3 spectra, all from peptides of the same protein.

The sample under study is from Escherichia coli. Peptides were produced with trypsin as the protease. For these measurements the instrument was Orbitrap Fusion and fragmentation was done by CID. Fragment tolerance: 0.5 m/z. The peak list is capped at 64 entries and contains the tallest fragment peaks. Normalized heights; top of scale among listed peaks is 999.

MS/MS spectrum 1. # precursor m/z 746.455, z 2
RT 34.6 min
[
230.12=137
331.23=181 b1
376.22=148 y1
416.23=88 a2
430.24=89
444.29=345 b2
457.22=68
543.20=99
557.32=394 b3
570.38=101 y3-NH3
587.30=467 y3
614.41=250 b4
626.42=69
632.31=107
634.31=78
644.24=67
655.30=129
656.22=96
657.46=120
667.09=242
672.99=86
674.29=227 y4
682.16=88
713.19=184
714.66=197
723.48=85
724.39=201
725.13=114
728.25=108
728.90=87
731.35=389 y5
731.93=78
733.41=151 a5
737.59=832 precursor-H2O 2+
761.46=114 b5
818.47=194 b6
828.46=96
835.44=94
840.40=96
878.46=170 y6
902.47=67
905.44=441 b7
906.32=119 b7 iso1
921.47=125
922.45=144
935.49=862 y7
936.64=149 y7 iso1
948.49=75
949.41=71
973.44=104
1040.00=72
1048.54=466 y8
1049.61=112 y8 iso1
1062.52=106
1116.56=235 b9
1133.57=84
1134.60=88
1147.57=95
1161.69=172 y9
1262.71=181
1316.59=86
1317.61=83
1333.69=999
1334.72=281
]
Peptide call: [TMT6plex]-TIIGFGSPNK[TMT6plex], 0.99

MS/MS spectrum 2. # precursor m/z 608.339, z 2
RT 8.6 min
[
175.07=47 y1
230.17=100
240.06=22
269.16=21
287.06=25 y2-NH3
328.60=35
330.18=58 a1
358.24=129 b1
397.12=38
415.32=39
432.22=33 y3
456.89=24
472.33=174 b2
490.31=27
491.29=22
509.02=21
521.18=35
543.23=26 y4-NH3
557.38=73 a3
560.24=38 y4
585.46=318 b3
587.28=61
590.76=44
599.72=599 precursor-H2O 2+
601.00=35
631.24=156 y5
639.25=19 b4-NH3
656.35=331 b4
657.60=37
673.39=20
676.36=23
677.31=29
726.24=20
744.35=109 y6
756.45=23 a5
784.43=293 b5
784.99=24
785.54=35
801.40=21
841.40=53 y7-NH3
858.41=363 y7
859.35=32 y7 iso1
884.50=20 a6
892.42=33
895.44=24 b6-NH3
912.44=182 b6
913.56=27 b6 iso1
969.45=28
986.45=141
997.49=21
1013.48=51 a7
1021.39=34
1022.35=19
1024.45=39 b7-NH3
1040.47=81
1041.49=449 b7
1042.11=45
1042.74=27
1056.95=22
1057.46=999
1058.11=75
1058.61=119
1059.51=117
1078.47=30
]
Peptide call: [TMT6plex]-QNLAQQER, 0.99

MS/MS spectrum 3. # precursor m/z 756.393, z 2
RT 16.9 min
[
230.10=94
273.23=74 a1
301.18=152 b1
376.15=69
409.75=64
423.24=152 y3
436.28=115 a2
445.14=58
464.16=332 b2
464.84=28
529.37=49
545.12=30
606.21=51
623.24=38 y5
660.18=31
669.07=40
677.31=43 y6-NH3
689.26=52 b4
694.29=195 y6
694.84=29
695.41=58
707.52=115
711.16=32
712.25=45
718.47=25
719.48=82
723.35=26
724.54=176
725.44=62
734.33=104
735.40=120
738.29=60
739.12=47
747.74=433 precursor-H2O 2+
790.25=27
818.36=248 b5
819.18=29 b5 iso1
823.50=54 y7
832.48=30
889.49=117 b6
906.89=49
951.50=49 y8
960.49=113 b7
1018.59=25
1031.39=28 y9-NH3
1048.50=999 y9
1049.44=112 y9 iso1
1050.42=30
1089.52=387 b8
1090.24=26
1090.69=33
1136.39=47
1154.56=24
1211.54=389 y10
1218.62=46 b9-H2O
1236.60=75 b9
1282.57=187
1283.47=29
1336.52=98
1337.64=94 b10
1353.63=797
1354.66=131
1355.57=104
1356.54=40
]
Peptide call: [TMT6plex]-AYPQEAAEFTR, 0.99

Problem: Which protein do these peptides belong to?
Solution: Transketolase 1 (tktA, P27302).

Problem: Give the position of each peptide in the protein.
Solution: TIIGFGSPNK (245-254), AYPQEAAEFTR (317-327), QNLAQQER (521-528).

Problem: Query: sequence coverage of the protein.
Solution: They cover 29 of 663 residues (4%).